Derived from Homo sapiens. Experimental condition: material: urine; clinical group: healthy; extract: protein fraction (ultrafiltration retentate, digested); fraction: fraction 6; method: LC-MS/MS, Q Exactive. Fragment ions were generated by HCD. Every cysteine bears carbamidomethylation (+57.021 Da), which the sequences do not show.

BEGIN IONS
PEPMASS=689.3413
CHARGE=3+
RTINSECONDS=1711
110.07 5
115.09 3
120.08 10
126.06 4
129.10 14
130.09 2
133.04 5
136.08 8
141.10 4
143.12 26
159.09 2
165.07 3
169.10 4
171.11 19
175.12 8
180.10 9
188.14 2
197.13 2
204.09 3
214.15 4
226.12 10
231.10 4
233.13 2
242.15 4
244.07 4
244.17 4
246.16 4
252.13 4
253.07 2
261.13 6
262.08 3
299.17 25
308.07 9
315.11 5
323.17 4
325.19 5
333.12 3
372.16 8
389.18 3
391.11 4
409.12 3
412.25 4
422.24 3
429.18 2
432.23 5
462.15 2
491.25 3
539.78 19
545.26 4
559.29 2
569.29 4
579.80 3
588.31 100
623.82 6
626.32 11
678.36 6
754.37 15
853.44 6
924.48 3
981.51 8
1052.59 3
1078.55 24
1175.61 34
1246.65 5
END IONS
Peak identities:
m/z 110.07: H immonium
m/z 133.04: C(cam) immonium
m/z 141.10: AP-CO internal
m/z 143.12: a2
m/z 159.09: W immonium
m/z 169.10: AP internal
m/z 171.11: b2
m/z 175.12: y1
m/z 214.15: LQ-CO internal
m/z 226.12: PGA internal
m/z 242.15: LQ internal
m/z 244.07: CT-H2O internal
m/z 246.16: y2
m/z 252.13: PPG internal
m/z 261.13: LM(ox) internal
m/z 262.08: CT internal
m/z 299.17: b3
m/z 308.07: M(ox)C internal
m/z 315.11: CTA-H2O internal
m/z 323.17: APPG internal
m/z 325.19: PGAV internal
m/z 333.12: CTA internal
m/z 389.18: QLM(ox) internal
m/z 391.11: M(ox)CT-H2O internal
m/z 409.12: M(ox)CT internal
m/z 412.25: b4
m/z 422.24: PPGAV internal
m/z 432.23: y3
m/z 491.25: y9++
m/z 539.78: y10++
m/z 559.29: b5
m/z 569.29: y4
m/z 579.80: y11-NH3++
m/z 588.31: y11++
m/z 623.82: y12++
m/z 626.32: y5
m/z 754.37: y6
m/z 853.44: y7
m/z 924.48: y8
m/z 981.51: y9
m/z 1078.55: y10
m/z 1175.61: y11
m/z 1246.65: y12
ID: GLQLM(ox)CTAPPGAVQGHWAR
Conf.: secure
Also possible: none close
Molecular formula: C89H140N28O25S2
Calculated mass: 2064.9986 Da
Precursor error: +1.7 ppm
Explained intensity: 81%
Taxon: Homo sapiens
Observed mass: 2065.002 Da
Residues the ladder does not order: G1-L2, C6-T7